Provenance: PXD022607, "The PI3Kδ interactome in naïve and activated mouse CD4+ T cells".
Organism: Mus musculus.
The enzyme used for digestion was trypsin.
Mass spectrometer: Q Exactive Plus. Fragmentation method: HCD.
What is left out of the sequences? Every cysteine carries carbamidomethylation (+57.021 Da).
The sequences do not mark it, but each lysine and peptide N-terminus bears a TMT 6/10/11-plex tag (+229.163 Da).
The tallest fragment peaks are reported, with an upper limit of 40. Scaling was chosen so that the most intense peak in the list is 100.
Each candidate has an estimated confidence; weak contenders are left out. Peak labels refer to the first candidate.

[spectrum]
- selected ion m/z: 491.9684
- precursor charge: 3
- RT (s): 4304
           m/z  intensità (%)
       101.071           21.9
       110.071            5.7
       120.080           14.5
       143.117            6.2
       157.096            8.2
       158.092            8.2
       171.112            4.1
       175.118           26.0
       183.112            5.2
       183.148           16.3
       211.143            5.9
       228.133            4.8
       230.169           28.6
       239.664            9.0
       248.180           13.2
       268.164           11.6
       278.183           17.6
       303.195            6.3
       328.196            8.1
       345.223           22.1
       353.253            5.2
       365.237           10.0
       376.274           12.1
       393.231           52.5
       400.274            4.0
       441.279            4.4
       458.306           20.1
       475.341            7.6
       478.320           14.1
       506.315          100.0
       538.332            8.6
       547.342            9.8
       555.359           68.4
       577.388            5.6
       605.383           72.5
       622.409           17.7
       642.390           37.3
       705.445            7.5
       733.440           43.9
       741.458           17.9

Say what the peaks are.
506.315 is b2+; 605.383 is b3+; 555.359 is y5+; 393.231 is b1+; 733.440 is b4+; 642.390 is y6+; 230.169 is tag ion; 175.118 is y1+; 345.223 is y3+; 101.071 is imm(Q); 458.306 is y4+; 741.458 is y7+; 278.183 is y5++; 183.148 is int. PL-CO; 478.320 is a2+; 268.164 is int. PLG; 365.237 is a1+; 538.332 is y5-NH3+; 158.092 is y1-NH3+; 328.196 is y3-NH3+; 705.445 is a4+; 143.117 is int. LG-CO; 211.143 is int. PL; 577.388 is a3+; 228.133 is int. VQ; 441.279 is y4-NH3+; 171.112 is int. LG

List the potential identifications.
  YIVQVSPLGIR [0.99]

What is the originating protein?
Cleavage and polyadenylation specificity factor subunit 1 (Cpsf1, Q9EPU4), residues 615 to 625.

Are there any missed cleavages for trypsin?
None were missed.